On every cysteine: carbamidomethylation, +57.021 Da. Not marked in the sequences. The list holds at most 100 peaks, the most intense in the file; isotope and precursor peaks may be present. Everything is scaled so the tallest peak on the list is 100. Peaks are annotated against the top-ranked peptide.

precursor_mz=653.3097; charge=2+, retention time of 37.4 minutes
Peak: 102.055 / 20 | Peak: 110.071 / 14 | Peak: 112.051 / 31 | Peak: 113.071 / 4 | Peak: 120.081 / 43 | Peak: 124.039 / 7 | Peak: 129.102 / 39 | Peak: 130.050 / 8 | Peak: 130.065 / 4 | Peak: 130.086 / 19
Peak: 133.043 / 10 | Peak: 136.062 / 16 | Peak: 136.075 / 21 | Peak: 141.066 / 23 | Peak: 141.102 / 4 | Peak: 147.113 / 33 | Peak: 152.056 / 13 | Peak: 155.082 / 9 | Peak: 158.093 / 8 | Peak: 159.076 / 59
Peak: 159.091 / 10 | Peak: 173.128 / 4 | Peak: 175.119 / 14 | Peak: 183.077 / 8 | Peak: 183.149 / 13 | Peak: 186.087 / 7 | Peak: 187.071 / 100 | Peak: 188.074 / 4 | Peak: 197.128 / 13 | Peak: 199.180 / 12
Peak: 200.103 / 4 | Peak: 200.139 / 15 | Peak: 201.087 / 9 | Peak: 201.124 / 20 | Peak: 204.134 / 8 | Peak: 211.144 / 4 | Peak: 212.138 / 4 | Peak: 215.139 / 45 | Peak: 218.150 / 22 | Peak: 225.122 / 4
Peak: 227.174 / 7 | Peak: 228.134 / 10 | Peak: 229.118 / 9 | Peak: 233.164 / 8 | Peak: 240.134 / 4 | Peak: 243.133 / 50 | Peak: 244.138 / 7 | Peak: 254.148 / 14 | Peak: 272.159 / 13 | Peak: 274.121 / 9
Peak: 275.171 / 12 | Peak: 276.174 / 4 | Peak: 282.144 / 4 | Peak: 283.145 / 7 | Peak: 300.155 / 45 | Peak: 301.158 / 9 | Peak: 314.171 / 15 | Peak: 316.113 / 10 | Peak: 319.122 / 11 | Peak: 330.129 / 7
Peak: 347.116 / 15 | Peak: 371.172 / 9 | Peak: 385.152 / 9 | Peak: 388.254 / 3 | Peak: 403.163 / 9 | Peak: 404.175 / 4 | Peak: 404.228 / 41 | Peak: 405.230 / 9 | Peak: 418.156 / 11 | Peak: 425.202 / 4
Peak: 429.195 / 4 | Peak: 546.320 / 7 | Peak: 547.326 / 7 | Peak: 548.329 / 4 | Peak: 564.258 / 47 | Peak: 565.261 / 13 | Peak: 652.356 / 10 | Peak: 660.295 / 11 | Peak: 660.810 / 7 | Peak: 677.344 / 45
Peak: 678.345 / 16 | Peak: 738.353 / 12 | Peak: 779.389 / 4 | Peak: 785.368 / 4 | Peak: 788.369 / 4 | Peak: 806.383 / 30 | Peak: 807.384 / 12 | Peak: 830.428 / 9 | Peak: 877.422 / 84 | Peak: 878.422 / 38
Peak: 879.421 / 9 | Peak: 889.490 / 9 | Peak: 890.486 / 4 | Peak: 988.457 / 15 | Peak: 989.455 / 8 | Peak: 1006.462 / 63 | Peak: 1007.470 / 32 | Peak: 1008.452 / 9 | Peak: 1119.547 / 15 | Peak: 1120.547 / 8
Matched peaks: 147.113: y1, 218.150: y2, 404.228: y3, 564.258: y4, 677.344: y5, 806.383: y6, 877.422: y7, 1006.462: y8, 1119.547: y9, 187.071: b2, 300.155: b3, 429.195: b4, 129.102: y1-H2O, 130.086: y1-NH3, 200.139: y2-H2O, 201.124: y2-NH3, 788.369: y6-H2O, 988.457: y8-H2O, 282.144: b3-H2O, 159.076: a2, 272.159: a3, 183.077: int(EA-H2O), 201.087: int(EA), 215.139: int(EI-CO), 225.122: int(EI-H2O), 243.133: int(EI), 274.121: int(LC), 314.171: int(IEA), 319.122: int(CW-CO), 330.129: int(EAE), 347.116: int(CW), 385.152: int(ELC-H2O), 403.163: int(ELC), 418.156: int(CWA), 102.055: E immonium, 133.043: C(cam) immonium, 159.091: W immonium, 188.074: b2 M+1, 244.138: int(EI) M+1, 301.158: b3 M+1, 405.230: y3 M+1, 565.261: y4 M+1, 678.345: y5 M+1, 807.384: y6 M+1, 878.422: y7 M+1, 879.421: y7 M+2, 989.455: y8-H2O M+1, 1007.470: y8 M+1, 1120.547: y9 M+1
Likeliest peptide: GEIEAELCWAK
Estimated confidence: secure, 99%
Modified residues: only the fixed ones; Elemental formula: C57H88N14O19S; Monoisotopic mass: 1304.6071 Da; Error: -1.7 ppm; Intensity explained: 70%; Cleavages seen: 9 of 10; Stretches of unproven order: G1-E2

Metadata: Sample origin: Homo sapiens. Experimental condition: run type: fraction series; strain: HCCLM3; material: cells; health: hepatocellular carcinoma; method: Q Exactive, data-dependent LC-MS/MS. The experiment used HCD for fragmentation.